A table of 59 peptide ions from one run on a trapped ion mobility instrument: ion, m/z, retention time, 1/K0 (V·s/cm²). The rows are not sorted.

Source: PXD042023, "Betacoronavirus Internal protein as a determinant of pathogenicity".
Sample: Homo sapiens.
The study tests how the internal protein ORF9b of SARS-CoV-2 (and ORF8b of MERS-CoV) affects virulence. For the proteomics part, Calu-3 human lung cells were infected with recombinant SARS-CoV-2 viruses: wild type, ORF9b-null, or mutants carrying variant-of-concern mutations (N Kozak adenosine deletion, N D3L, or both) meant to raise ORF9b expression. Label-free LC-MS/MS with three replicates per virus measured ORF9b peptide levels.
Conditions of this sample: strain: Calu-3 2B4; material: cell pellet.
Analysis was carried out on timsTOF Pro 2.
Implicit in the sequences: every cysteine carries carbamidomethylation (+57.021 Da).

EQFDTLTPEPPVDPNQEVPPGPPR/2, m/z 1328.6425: 41.5 min, 1/K0 1.325
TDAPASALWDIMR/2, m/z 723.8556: 47.8 min, 1/K0 0.988
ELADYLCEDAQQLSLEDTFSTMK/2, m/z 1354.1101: 51.0 min, 1/K0 1.377
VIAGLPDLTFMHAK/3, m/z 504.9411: 43.4 min, 1/K0 0.857
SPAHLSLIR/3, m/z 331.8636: 20.8 min, 1/K0 0.747
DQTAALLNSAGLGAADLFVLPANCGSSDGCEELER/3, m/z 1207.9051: 54.5 min, 1/K0 1.119
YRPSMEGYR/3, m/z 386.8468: 15.6 min, 1/K0 0.732
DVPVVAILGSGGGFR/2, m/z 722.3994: 48.7 min, 1/K0 1.073
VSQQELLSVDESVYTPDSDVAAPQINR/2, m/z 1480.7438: 43.9 min, 1/K0 1.415
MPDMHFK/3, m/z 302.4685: 21.0 min, 1/K0 0.678
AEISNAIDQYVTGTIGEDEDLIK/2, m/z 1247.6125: 51.4 min, 1/K0 1.310
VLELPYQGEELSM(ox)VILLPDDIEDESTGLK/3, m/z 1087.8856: 55.1 min, 1/K0 1.086
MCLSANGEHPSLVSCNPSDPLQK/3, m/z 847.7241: 34.5 min, 1/K0 0.964
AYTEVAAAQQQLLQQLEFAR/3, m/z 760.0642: 49.8 min, 1/K0 1.013
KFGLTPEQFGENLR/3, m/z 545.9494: 36.6 min, 1/K0 0.855
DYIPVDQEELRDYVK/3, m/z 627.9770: 39.6 min, 1/K0 0.896
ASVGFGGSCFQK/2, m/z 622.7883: 25.7 min, 1/K0 0.915
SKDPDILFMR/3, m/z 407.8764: 32.6 min, 1/K0 0.773
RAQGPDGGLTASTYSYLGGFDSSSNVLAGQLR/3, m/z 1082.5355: 45.9 min, 1/K0 1.097
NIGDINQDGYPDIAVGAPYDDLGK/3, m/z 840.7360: 45.7 min, 1/K0 1.092
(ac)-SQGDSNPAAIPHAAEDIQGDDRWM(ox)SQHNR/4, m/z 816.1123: 31.4 min, 1/K0 0.993
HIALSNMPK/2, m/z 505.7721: 17.8 min, 1/K0 0.863
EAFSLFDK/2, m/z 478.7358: 37.4 min, 1/K0 0.807
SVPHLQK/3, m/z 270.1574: 7.9 min, 1/K0 0.670
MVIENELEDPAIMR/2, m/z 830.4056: 42.0 min, 1/K0 1.072
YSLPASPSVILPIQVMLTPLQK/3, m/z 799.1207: 57.0 min, 1/K0 0.939
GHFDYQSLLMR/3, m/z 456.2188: 37.6 min, 1/K0 0.775
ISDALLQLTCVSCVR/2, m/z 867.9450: 45.0 min, 1/K0 1.132
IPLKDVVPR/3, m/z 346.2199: 24.8 min, 1/K0 0.711
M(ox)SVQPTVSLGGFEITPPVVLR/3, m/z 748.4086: 51.5 min, 1/K0 1.034
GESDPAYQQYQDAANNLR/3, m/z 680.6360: 33.1 min, 1/K0 0.872
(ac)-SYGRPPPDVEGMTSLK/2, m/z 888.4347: 36.3 min, 1/K0 1.111
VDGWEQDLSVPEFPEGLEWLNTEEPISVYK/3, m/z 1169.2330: 56.3 min, 1/K0 1.120
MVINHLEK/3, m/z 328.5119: 15.2 min, 1/K0 0.710
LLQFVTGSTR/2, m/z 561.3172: 33.1 min, 1/K0 0.883
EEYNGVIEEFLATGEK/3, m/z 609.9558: 47.9 min, 1/K0 0.876
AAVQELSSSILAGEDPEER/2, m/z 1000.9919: 40.4 min, 1/K0 1.174
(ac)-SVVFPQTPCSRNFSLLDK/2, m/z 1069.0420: 43.1 min, 1/K0 1.206
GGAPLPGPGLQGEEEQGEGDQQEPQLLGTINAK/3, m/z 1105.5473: 42.8 min, 1/K0 1.102
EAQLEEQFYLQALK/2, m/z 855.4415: 44.0 min, 1/K0 1.149
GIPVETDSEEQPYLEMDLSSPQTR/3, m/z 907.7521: 43.5 min, 1/K0 1.124
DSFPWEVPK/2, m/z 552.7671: 40.6 min, 1/K0 0.839
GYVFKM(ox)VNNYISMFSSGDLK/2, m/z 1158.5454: 43.5 min, 1/K0 1.242
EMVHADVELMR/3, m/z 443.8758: 29.4 min, 1/K0 0.793
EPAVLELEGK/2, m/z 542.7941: 31.6 min, 1/K0 0.883
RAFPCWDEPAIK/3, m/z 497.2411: 33.1 min, 1/K0 0.722
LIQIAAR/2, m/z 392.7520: 22.3 min, 1/K0 0.743
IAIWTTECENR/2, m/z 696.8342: 31.5 min, 1/K0 0.975
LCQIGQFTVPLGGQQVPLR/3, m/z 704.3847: 46.0 min, 1/K0 1.013
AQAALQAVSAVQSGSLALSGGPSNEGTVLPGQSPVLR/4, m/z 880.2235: 47.4 min, 1/K0 1.117
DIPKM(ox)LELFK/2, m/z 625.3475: 46.5 min, 1/K0 0.938
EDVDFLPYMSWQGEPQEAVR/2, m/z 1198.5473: 49.8 min, 1/K0 1.269
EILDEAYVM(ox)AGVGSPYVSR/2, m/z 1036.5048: 41.8 min, 1/K0 1.197
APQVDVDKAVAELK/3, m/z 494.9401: 33.5 min, 1/K0 0.808
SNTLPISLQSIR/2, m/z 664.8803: 39.9 min, 1/K0 0.957
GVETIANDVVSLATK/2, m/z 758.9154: 46.3 min, 1/K0 1.027
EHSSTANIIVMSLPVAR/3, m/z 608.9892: 41.0 min, 1/K0 0.922
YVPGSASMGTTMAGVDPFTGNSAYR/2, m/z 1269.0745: 43.3 min, 1/K0 1.335
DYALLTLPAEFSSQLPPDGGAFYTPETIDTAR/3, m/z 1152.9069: 55.9 min, 1/K0 1.119